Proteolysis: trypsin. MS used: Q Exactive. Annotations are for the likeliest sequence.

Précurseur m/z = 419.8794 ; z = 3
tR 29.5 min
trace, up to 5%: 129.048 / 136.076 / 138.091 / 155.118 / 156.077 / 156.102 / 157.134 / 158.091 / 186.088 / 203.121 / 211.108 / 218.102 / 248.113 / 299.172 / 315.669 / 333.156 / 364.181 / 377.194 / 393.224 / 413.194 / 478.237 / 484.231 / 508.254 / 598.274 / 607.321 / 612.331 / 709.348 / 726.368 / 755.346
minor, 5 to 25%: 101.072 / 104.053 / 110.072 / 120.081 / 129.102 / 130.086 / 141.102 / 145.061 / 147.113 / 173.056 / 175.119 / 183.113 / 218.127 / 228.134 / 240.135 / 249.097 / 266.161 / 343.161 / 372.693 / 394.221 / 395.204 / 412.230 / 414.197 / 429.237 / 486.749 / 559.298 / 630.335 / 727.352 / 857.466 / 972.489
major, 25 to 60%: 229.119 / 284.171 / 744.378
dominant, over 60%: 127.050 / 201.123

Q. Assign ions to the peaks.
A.
147.113	y(1)
284.171	y(2)
412.230	y(3)
559.298	y(4)
630.335	y(5)
315.669	y(5) 2+
744.378	y(6)
372.693	y(6) 2+
857.466	y(7)
429.237	y(7) 2+
972.489	y(8)
486.749	y(8) 2+
173.056	b(2)
129.102	y(1)-H2O
130.086	y(1)-NH3
266.161	y(2)-H2O
394.221	y(3)-H2O
395.204	y(3)-NH3
727.352	y(6)-NH3
364.181	y(6)-NH3 2+
478.237	y(8)-NH3 2+
145.061	a(2)
158.091	int. NA-CO
186.088	int. NA
201.123	int. DI-CO
228.134	int. LN
229.119	int. DI
299.172	int. LNA
333.156	int. NAF
343.161	int. DLN
413.194	int. FQH
414.197	int. DLNA
484.231	int. AFQH
101.072	imm(Q)
110.072	imm(H)
120.081	imm(F)

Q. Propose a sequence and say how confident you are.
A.
1. GDIDLNAFQHK [98%]

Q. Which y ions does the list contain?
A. y1, y2, y3, y4, y5, y6, y7 and y8.

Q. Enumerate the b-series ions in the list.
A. b2.